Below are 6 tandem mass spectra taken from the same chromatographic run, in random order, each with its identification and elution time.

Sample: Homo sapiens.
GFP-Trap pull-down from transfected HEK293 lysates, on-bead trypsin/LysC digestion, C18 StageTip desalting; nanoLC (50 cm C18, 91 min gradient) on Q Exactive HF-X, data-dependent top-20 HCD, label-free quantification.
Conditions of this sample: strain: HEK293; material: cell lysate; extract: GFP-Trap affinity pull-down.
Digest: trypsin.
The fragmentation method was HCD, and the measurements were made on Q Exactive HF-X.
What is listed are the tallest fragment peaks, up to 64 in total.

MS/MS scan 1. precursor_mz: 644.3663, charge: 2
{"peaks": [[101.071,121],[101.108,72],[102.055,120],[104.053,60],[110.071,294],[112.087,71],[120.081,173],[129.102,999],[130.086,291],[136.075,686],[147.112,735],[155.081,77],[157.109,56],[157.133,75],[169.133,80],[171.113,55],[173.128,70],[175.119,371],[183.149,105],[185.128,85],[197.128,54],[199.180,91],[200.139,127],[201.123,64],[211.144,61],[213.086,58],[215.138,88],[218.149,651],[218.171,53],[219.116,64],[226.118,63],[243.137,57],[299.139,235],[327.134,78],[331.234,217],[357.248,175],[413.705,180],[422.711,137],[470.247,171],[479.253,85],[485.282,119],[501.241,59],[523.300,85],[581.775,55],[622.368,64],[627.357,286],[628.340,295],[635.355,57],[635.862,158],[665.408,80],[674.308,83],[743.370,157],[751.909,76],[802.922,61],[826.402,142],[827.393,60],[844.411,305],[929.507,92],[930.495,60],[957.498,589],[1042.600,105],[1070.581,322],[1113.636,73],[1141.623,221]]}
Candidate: RNTELETLLAK - 0.99
Assignments: 101.108 -> immonium K, 102.055 -> immonium E, 112.087 -> immonium R-17, 129.102 -> y(1)-18, 130.086 -> y(1)-17, 147.112 -> y(1), 157.133 -> int LA-28, 185.128 -> int LA, 197.128 -> int TL-18, 200.139 -> y(2)-18, 201.123 -> y(2)-17, 215.138 -> int TL, 218.149 -> y(2), 331.234 -> y(3), 413.705 -> b(7)-18^2+, 422.711 -> b(7)^2+, 470.247 -> b(8)-18^2+, 479.253 -> b(8)^2+, 501.241 -> b(4), 635.355 -> prec-18^2+, 743.370 -> b(6), 826.402 -> b(7)-18, 827.393 -> b(7)-17, 844.411 -> b(7), 929.507 -> a(8), 957.498 -> b(8), 1070.581 -> b(9), 1141.623 -> b(10)
tR = 45.8 min

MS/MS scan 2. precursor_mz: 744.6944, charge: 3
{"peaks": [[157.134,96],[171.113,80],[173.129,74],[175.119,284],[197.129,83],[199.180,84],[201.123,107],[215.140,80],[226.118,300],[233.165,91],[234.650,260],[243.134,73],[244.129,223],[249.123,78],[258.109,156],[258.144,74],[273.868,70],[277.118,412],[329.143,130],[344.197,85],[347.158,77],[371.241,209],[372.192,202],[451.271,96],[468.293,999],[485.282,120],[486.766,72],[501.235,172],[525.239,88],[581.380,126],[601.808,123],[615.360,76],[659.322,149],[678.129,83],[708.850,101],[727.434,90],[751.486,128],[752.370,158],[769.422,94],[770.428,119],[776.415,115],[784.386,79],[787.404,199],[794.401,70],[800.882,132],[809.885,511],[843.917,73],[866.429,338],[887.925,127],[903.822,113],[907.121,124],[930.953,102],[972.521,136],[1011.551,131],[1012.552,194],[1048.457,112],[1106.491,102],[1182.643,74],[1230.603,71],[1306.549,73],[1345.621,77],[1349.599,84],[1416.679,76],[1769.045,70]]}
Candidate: (-17.03)-QLFEIDSVDTEGKGDIQQAR - 0.99
Assignments: 175.119 -> y(1), 197.129 -> a(2), 344.197 -> a(3), 372.192 -> b(3), 486.766 -> y(9)^2+, 501.235 -> b(4), 601.808 -> y(11)^2+, 615.360 -> y(5), 659.322 -> y(12)^2+, 708.850 -> y(13)^2+, 752.370 -> y(14)^2+, 787.404 -> y(7), 800.882 -> y(15)-18^2+, 809.885 -> y(15)^2+, 866.429 -> y(16)^2+, 930.953 -> y(17)^2+, 972.521 -> y(9)
tR = 75.9 min

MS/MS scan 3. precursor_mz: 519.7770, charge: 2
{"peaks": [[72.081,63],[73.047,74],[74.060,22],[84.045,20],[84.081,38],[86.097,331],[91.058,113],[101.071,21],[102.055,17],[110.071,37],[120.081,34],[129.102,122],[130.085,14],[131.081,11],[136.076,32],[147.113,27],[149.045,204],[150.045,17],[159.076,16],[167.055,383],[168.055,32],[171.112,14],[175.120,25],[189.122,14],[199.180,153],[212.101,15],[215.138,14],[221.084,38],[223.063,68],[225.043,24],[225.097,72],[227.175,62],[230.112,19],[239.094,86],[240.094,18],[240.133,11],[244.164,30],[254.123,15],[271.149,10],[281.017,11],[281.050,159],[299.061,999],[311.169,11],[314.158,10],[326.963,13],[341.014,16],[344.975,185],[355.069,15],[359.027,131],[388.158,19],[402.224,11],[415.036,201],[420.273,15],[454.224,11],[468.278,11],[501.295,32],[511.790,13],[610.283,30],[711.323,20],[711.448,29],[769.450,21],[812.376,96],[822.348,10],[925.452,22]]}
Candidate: ILTTGENYK - 0.99
Assignments: 74.060 -> immonium T, 84.045 -> immonium E-18, 84.081 -> immonium K-17, 86.097 -> immonium L/I, 102.055 -> immonium E, 129.102 -> y(1)-18, 130.085 -> y(1)-17, 136.076 -> immonium Y, 147.113 -> y(1), 199.180 -> a(2), 227.175 -> b(2), 454.224 -> y(8)-18^2+, 468.278 -> b(5)-18, 610.283 -> y(5), 711.323 -> y(6), 812.376 -> y(7), 925.452 -> y(8)
tR = 29.7 min

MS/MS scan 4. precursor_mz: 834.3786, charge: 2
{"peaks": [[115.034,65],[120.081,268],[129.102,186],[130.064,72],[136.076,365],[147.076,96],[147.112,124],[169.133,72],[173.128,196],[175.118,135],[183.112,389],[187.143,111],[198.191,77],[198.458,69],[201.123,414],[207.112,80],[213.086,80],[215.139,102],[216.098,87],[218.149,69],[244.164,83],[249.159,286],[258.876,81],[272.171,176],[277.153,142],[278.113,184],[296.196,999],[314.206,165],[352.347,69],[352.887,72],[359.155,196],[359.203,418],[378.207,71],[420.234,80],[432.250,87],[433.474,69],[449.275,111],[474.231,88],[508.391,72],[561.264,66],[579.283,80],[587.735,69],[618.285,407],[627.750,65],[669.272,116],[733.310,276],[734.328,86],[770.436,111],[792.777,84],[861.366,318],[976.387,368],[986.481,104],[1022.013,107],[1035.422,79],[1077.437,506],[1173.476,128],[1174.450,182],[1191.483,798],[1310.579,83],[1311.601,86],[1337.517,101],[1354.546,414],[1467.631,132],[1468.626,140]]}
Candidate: VTLYNTDQDGSDSPR - 0.99
Assignments: 136.076 -> immonium Y, 173.128 -> a(2), 175.118 -> y(1), 183.112 -> b(2)-18, 187.143 -> int TL-28, 201.123 -> b(2), 215.139 -> int TL, 216.098 -> int NT, 249.159 -> int LY-28, 272.171 -> y(2), 277.153 -> int LY, 278.113 -> int YN, 296.196 -> b(3)-18, 314.206 -> b(3), 359.203 -> y(3), 474.231 -> y(4), 561.264 -> y(5), 587.735 -> y(11)-17^2+, 618.285 -> y(6), 733.310 -> y(7), 861.366 -> y(8), 976.387 -> y(9), 1077.437 -> y(10), 1173.476 -> y(11)-18, 1174.450 -> y(11)-17, 1191.483 -> y(11), 1337.517 -> y(12)-17, 1354.546 -> y(12), 1467.631 -> y(13), 1468.626 -> y(13) 13C
tR = 39.2 min

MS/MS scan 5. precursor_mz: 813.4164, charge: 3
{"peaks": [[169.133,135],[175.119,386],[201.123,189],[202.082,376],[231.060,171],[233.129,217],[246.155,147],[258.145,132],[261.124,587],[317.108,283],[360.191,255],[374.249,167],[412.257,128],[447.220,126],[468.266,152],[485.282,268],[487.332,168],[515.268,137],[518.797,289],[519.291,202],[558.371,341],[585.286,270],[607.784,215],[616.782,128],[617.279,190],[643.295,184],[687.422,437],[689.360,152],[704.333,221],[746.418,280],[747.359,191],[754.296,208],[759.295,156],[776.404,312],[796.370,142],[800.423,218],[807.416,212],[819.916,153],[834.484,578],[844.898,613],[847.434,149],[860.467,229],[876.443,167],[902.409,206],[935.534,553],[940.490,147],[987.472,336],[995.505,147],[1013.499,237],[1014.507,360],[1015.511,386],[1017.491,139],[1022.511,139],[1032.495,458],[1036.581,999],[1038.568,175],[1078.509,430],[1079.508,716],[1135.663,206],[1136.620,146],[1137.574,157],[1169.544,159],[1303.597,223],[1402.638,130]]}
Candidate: NSDIEKITEDSAVTTFEALKAR - 0.99
Assignments: 175.119 -> y(1), 202.082 -> b(2), 246.155 -> y(2), 258.145 -> int SAV, 317.108 -> b(3), 374.249 -> y(3), 468.266 -> y(8)^2+, 487.332 -> y(4), 518.797 -> y(9)^2+, 558.371 -> y(5), 607.784 -> b(11)-18^2+, 616.782 -> b(11)^2+, 617.279 -> b(11)^2+ 13C, 643.295 -> b(12)-18^2+, 687.422 -> y(6), 800.423 -> b(7), 807.416 -> prec-18^3+, 819.916 -> y(15)^2+, 834.484 -> y(7), 935.534 -> y(8), 1036.581 -> y(9), 1135.663 -> y(10), 1303.597 -> b(12)
tR = 71.9 min

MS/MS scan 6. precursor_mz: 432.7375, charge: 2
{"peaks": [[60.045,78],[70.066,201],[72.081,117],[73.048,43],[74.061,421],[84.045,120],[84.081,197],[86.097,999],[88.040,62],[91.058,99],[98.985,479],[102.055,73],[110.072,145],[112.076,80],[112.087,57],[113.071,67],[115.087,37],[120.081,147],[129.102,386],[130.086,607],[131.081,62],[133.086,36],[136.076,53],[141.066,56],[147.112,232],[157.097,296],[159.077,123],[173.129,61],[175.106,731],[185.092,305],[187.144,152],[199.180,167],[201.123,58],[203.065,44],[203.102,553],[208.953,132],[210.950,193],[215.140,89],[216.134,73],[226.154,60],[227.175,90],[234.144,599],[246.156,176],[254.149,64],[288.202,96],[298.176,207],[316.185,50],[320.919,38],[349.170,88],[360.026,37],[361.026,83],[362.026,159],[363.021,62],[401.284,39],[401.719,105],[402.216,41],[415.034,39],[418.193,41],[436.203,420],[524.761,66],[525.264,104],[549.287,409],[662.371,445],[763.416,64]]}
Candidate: TTLISDSK - 0.99
Assignments: 60.045 -> immonium S, 74.061 -> a(1), 84.081 -> immonium K-17, 86.097 -> immonium L/I, 88.040 -> immonium D, 129.102 -> y(1)-18, 130.086 -> y(1)-17, 147.112 -> y(1), 173.129 -> int IS-28, 175.106 -> a(2), 185.092 -> b(2)-18, 187.144 -> int TL-28, 199.180 -> int LI-28, 201.123 -> int IS, 203.065 -> int SD, 203.102 -> b(2), 215.140 -> int TL, 216.134 -> y(2)-18, 227.175 -> int LI, 234.144 -> y(2), 298.176 -> b(3)-18, 316.185 -> b(3), 349.170 -> y(3), 418.193 -> y(4)-18, 436.203 -> y(4), 549.287 -> y(5), 662.371 -> y(6), 763.416 -> y(7)
tR = 25.9 min